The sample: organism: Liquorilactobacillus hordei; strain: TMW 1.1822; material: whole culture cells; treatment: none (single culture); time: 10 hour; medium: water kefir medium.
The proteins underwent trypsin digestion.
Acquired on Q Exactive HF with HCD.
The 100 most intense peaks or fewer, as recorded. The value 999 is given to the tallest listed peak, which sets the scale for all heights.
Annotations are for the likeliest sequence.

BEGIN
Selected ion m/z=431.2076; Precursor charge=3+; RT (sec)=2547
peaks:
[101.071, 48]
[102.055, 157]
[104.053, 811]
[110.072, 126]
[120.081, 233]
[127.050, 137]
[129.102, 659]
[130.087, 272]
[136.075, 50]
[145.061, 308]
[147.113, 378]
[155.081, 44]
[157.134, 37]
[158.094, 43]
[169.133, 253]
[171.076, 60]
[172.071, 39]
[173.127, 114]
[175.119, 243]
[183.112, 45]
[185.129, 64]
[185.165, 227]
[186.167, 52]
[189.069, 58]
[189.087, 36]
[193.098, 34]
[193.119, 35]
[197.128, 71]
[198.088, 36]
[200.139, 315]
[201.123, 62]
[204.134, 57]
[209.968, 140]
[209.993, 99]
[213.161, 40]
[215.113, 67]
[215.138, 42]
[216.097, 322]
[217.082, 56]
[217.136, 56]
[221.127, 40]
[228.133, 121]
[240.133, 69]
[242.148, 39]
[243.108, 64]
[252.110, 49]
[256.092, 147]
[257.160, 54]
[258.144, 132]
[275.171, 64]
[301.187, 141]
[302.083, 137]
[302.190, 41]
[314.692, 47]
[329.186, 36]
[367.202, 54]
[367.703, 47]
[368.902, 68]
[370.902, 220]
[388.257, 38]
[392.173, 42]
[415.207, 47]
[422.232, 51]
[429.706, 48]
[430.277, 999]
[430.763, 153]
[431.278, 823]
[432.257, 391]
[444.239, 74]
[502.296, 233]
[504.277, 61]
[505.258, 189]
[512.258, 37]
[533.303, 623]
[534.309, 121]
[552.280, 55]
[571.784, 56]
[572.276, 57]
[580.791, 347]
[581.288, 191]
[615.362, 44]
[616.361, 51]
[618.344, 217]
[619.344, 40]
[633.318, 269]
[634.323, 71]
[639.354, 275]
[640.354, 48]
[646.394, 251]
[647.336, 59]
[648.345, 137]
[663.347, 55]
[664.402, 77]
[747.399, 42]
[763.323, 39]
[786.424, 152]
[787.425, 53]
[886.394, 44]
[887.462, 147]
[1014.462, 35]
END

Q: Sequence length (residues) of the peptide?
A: 11 amino acid residues.

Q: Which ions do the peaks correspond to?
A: 147.113 -> y1 +K | 275.171 -> y2 +Q | 388.257 -> y3 +L | 502.296 -> y4 +N | 639.354 -> y5 +H | 786.424 -> y6 +F | 887.462 -> y7 +T | 444.239 -> y7(2+) | 552.280 -> y9(2+) +SE | 580.791 -> y10(2+) +G | 189.069 -> b2 +MG | 129.102 -> y1-H2O | 130.087 -> y1-NH3 | 257.160 -> y2-H2O | 258.144 -> y2-NH3 | 571.784 -> y10-H2O(2+) | 572.276 -> y10-NH3(2+) | 512.258 -> internal FHNL | 101.071 -> imm. Q | 102.055 -> imm. E | 104.053 -> imm. M | 110.072 -> imm. H | 120.081 -> imm. F | 581.288 -> y10(2+) isotope | 640.354 -> y5 isotope | 787.425 -> y6 isotope

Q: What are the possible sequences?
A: MGSETFHNLQK - confident

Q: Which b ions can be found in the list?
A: b2.

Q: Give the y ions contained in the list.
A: y1, y2, y3, y4, y5, y6, y7, y9 and y10.